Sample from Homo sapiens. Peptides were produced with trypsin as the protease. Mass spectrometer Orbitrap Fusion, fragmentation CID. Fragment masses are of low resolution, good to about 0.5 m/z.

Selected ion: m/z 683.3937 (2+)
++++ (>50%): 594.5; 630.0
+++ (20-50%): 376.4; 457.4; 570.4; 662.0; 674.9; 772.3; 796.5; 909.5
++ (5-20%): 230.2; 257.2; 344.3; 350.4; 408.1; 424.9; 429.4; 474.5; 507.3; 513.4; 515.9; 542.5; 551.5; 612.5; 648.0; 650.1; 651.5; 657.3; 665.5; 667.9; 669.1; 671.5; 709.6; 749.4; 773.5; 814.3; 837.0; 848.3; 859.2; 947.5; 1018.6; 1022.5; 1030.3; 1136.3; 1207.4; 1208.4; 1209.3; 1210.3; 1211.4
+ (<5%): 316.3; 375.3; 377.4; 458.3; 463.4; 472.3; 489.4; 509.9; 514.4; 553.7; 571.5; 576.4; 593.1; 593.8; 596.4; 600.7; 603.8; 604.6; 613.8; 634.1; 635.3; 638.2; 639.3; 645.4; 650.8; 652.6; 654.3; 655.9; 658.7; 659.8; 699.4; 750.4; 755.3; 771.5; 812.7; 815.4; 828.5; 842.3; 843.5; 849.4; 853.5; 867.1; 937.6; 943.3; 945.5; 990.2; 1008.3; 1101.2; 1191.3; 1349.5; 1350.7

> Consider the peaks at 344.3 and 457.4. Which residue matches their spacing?
The gap is 113.1, which matches leucine or isoleucine (L/I), residue mass 113.1.

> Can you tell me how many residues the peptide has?
Peptide length = 8 residues.

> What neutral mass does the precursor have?
In daltons, 1364.773, from (m/z − 1.00728) × 2.

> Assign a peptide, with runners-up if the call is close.
(tmt)-NLISDSMK(tmt), 99%

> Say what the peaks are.
316.3	a(1)
344.3	b(1)
376.4	y(1)
377.4	y(1) 13C
429.4	a(2)
457.4	b(2)
458.3	b(2) 13C
507.3	y(2)
542.5	a(3)
570.4	b(3)
571.5	b(3) 13C
576.4	y(3)-H2O
594.5	y(3)
657.3	b(4)
709.6	y(4)
772.3	b(5)
773.5	b(5) 13C
796.5	y(5)
909.5	y(6)
1022.5	y(7)

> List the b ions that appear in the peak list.
b1, b2, b3, b4 and b5.

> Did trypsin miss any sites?
None present.

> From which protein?
DNA-directed RNA polymerase I subunit RPA49 (POLR1E, Q9GZS1), residues 326 to 333.

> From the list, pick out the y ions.
y1, y2, y3, y4, y5, y6 and y7.